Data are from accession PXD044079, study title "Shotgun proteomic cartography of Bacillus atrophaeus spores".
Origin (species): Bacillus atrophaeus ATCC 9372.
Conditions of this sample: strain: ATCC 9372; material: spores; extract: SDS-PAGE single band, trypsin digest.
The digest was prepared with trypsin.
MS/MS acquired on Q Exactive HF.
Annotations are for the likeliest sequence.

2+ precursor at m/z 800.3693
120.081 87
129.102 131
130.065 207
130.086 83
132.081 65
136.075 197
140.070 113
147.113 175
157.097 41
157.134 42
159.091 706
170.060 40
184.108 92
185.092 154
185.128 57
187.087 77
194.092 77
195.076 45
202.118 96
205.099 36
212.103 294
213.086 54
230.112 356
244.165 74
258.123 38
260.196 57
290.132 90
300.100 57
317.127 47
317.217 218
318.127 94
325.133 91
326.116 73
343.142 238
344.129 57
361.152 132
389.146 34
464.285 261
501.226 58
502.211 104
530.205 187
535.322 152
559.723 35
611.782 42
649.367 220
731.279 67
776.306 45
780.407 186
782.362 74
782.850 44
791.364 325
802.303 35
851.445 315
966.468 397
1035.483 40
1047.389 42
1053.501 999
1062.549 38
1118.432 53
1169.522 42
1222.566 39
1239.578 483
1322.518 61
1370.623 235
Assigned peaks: y10 = 1053.501; imm(W) = 159.091; y11 = 1239.578; y9 = 966.468; b2 = 230.112; precursor-18^2+ = 791.364; y8 = 851.445; b2-18 = 212.103; y4 = 464.285; b3-18 = 343.142; y12 = 1370.623; y6 = 649.367; y3 = 317.217; b4-17 = 530.205; y7 = 780.407; y1 = 147.113; y5 = 535.322; b3 = 361.152; y1-18 = 129.102; a2 = 202.118; internal MW = 318.127; internal MW-28 = 290.132; imm(F) = 120.081; y1-17 = 130.086; b6-18 = 731.279; b12-18 = 1322.518; b3-17 = 344.129; y2 = 260.196; b2-17 = 213.086; b10-18 = 1118.432; internal AMN = 317.127; y11-17^2+ = 611.782; y10-18 = 1035.483; internal WSD = 389.146
Leading candidate: QTMWSDAMNAFGLK [confident]
Mods: none
Theoretical neutral mass: 1598.7221 Da
Mass error: +1.2 ppm
Bond coverage: 12 of 13
Taxon: Bacillus atrophaeus
Order not fixed by the main ion series: Q1-T2